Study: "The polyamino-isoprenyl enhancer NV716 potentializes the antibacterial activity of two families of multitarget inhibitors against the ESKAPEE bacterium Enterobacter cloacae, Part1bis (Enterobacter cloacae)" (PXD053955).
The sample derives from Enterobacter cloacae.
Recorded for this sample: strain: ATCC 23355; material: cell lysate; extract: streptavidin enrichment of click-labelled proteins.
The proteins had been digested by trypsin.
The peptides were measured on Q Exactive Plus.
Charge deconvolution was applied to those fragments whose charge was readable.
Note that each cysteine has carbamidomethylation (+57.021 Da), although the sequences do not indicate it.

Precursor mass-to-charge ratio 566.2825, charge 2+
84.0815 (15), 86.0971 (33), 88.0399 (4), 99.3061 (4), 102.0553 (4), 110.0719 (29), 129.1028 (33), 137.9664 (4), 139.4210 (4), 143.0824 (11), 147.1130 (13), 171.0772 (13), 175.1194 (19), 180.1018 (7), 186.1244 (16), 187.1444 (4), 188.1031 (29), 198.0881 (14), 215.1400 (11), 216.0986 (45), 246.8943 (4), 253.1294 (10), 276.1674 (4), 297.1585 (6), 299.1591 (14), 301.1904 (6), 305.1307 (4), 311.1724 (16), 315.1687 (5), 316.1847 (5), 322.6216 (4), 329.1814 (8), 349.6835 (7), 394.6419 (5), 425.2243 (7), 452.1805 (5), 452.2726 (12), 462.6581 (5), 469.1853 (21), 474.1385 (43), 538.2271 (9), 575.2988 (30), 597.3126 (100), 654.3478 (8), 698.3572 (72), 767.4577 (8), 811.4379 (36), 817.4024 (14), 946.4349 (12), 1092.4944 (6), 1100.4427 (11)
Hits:
  GKENQPAMTR	0.90
Mods: none | Elemental formula: C45H78N16O16S | Calculated monoisotopic mass: 1130.5502 Da | Error: +0.2 ppm | Intensity explained: 14% | Bonds covered: 5 of 9 | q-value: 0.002 | Neutral mass: 1130.550 Da | Residues whose order the peaks leave open: G1-K2, N4-Q5, P6-M8
Peak annotations:
ion	m/z
y_5	575.30
y_1	175.12
b_2	186.12
imm K-NH3	84.08
y_7	817.40
b_3-H2O	297.16
b_3	315.17
y_2	276.17
imm E	102.06